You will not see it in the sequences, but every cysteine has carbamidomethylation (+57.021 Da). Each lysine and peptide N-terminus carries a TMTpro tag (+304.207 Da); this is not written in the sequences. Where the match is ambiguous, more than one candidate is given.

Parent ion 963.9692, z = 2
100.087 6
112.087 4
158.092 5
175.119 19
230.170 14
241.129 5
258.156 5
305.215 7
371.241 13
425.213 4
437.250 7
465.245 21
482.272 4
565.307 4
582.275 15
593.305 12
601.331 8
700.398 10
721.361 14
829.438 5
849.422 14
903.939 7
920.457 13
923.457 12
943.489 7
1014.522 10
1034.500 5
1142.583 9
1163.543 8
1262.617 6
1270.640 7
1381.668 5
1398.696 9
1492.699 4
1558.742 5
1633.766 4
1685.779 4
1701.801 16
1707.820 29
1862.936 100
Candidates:
#1 CQQQANEVTEIM[Oxidation]R (secure)
Elemental formula: C71[13C]7H132N22[15N]2O28S2 | Calculated mass: 1925.9260 Da | Cleavages seen: 10 of 12 | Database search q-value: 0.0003 | Taxon: Homo sapiens
Assigned peaks:
y1+	175.119
b1+	465.245
b2+	593.305
b3+	721.361
b4+	849.422
b5+	920.457
b6+	1034.500
b7+	1163.543
b8+	1262.617
b10+	1492.699
y1-NH3+	158.092
y2-CH4SO+	258.156
y3-CH4SO+	371.241
y5-CH4SO+	601.331
y6-CH4SO+	700.398
y7-CH4SO+	829.438
y8-CH4SO+	943.489
y9-CH4SO+	1014.522
y10-CH4SO+	1142.583
y11-CH4SO+	1270.640
y12-CH4SO+	1398.696
a1+	437.250
a2+	565.307
Imm-R-NH3	112.087
whole tag	305.215

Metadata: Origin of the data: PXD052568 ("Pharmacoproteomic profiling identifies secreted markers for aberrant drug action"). The sample was taken from Homo sapiens. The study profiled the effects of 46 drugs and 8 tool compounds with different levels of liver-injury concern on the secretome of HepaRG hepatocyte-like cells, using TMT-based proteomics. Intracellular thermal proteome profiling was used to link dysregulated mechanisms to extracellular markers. Protein digestion was performed with trypsin.